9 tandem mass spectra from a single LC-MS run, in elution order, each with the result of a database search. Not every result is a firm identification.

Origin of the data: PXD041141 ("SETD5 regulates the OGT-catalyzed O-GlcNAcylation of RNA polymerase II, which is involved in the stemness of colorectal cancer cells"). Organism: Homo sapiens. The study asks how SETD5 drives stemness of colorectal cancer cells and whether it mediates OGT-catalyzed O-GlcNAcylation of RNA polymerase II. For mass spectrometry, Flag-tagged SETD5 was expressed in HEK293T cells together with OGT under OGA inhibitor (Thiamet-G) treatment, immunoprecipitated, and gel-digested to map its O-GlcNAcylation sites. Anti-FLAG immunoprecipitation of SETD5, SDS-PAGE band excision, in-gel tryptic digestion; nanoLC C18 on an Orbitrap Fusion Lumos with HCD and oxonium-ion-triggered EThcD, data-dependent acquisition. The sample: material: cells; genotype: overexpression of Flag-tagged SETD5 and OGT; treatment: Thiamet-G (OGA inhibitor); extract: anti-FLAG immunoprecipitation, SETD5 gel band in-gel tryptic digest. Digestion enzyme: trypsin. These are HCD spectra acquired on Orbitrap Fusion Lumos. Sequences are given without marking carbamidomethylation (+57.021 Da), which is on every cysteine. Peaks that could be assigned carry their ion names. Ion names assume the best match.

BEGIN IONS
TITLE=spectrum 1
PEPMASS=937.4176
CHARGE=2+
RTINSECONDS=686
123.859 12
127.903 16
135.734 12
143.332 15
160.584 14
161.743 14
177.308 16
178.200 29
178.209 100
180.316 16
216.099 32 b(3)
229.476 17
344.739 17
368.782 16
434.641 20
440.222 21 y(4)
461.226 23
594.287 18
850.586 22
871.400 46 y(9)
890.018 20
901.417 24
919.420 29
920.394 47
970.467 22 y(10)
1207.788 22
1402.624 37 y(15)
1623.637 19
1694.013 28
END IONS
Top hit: SAGAGQGSSNSVSDTGAHGVQ (probable)
Elemental formula: C72H116N26O33
Calculated monoisotopic mass: 1872.8198 Da
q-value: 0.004
From protein: Histone-lysine N-methyltransferase SETD5 (SETD5, Q9C0A6)
Termini: one end was not made by the enzyme
Order not shown by the fragments: S1-G3, A4-Q6, G7-S11, S13-A17, H18-Q21

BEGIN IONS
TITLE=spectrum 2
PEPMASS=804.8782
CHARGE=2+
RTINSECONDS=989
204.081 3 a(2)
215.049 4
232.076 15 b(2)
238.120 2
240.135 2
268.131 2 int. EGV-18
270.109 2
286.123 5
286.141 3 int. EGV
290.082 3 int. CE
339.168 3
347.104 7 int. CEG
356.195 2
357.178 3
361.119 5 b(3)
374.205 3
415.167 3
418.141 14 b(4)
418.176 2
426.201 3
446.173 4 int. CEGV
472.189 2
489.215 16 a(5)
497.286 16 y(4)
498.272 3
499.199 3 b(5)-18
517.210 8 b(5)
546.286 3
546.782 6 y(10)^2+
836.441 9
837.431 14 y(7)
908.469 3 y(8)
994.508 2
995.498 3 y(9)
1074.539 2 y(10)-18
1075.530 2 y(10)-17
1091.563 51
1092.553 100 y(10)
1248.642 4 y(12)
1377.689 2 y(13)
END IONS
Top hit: ACEGVPSAPQN(+0.98)PPQR (likely); ACEGVPSAPQ(+0.98)NPPQR (unlikely)
The doubt is over which residue is modified.
From protein: Histone-lysine N-methyltransferase SETD5 (SETD5, Q9C0A6)

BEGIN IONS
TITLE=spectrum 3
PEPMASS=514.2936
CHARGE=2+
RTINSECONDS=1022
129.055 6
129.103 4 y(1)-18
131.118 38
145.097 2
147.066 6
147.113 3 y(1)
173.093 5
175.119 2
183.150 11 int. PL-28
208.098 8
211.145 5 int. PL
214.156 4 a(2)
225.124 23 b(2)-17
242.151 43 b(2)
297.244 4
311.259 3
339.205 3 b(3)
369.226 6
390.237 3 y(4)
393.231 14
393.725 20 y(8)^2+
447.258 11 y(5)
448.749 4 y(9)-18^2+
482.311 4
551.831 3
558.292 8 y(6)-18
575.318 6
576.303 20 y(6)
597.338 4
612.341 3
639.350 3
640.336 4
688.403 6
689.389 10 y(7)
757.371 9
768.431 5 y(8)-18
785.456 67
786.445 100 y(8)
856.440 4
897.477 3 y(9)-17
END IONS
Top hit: LQPLQ(+0.98)GSGVK (confident)
Elemental formula: C45H78N12O15
Calculated monoisotopic mass: 1026.5710 Da
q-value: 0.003
From protein: Histone-lysine N-methyltransferase SETD5 (SETD5, Q9C0A6)
Order not shown by the fragments: L1-Q2, S7-V9

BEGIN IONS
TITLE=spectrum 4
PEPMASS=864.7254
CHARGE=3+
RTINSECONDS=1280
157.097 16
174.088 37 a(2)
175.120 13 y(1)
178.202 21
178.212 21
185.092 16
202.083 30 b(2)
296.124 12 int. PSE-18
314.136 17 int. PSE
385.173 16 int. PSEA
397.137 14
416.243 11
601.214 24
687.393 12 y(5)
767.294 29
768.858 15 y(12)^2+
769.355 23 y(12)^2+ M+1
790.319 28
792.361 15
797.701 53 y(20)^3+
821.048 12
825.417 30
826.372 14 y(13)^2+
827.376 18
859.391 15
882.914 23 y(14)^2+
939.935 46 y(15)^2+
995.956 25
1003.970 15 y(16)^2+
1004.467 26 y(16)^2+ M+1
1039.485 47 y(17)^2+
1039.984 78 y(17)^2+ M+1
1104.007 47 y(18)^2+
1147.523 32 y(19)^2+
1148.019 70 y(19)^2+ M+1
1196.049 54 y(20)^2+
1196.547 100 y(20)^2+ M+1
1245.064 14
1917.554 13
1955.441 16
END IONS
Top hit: NSPSEAQNLDENTTEGW(+31.99)ENRIR (likely)

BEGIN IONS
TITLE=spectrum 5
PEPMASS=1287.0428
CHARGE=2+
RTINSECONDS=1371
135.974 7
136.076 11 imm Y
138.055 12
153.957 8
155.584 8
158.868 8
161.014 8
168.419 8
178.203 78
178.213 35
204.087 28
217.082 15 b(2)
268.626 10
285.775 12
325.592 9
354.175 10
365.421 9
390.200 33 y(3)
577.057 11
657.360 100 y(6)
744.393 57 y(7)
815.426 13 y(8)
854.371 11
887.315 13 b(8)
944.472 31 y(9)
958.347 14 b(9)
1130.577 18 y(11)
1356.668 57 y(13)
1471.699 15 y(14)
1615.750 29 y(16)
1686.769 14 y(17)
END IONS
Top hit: DTSYSDM(+15.99)AAGSDPESVEASPAVNEK (probable)
Elemental formula: C104H161N27O47S
Calculated monoisotopic mass: 2572.0759 Da
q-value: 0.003
From protein: Histone-lysine N-methyltransferase SETD5 (SETD5, Q9C0A6)
Termini: one end was not made by the enzyme
Order not shown by the fragments: D1-T2, S3-A8, G10-S11, P13-E14, S15-V16, P20-V22, N23-K25

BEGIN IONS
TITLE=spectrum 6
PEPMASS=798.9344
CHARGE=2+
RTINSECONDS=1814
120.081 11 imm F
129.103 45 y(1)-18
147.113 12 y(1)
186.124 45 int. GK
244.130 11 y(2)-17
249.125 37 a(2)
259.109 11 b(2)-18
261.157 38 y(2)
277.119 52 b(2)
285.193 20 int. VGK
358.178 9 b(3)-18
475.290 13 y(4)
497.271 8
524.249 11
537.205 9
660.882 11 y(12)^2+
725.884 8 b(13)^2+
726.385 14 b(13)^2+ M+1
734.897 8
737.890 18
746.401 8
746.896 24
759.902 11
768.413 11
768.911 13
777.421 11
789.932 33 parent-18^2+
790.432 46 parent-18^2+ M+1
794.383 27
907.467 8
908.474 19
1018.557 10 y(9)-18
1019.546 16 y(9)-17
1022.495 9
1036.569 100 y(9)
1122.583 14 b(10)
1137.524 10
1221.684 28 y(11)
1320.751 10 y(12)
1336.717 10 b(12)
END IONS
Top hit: EFVGKPTILDTINK with a sodium ion in place of a proton (+21.982 Da); the site is not settled (possible)

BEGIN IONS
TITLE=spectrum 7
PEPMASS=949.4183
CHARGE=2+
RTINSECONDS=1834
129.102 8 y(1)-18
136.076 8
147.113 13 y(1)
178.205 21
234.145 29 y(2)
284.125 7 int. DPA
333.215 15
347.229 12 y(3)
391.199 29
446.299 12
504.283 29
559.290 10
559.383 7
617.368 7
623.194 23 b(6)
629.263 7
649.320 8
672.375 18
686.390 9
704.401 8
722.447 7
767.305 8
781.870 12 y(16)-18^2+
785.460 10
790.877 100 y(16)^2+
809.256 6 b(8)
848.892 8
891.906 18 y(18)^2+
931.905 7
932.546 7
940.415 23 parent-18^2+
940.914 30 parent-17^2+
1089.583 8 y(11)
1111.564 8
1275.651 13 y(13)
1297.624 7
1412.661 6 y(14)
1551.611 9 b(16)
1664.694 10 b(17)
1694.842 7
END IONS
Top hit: DSDPADGEGPETLSSALSK and a sodium ion in place of a proton (+21.982 Da), position not fixed by the fragments (possible)

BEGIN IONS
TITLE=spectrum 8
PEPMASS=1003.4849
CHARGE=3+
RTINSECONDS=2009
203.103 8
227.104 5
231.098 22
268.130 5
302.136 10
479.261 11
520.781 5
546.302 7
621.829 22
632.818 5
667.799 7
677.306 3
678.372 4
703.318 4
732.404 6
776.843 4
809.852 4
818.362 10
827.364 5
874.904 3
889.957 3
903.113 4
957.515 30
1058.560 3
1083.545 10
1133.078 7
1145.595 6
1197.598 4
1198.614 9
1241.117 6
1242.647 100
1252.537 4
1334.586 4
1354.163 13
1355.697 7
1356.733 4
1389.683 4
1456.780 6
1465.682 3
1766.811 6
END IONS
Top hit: no reliable match

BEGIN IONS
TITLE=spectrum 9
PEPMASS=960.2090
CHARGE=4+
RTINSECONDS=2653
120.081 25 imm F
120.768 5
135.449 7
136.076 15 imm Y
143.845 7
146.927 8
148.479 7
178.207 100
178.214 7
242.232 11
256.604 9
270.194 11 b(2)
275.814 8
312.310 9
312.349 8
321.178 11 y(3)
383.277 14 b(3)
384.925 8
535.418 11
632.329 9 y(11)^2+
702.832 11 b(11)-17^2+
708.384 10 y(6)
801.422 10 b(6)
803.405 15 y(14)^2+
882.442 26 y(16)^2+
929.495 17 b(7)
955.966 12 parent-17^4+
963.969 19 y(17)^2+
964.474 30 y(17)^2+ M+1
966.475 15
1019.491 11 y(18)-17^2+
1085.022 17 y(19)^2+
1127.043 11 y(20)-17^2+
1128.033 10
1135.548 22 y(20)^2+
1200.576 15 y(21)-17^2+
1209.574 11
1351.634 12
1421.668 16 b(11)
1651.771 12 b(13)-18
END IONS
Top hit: IRLW(+15.99)TDQYEEAFTNQYSADVQNALEQHLHSSK (possible)